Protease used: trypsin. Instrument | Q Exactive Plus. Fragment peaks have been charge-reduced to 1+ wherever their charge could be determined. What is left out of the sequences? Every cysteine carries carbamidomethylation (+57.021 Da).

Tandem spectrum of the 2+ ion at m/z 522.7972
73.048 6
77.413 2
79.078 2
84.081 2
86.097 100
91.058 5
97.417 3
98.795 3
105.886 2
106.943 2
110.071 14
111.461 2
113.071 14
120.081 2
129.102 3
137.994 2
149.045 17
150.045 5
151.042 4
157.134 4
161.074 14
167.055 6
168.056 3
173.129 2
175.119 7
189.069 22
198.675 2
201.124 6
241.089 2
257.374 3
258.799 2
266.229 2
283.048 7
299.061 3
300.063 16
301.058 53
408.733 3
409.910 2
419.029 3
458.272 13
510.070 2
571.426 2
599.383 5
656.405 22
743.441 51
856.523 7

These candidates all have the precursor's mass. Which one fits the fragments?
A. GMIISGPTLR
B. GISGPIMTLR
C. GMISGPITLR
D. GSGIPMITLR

C fits best.

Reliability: very strong, 99%
Fragment matches: y1 = 175.119 | y5 = 599.383 | y6 = 656.405 | y7 = 743.441 | y8 = 856.523 | b2 = 189.069 | a2 = 161.074 | internal IS-CO = 173.129 | internal IS = 201.124 | L/I immonium = 86.097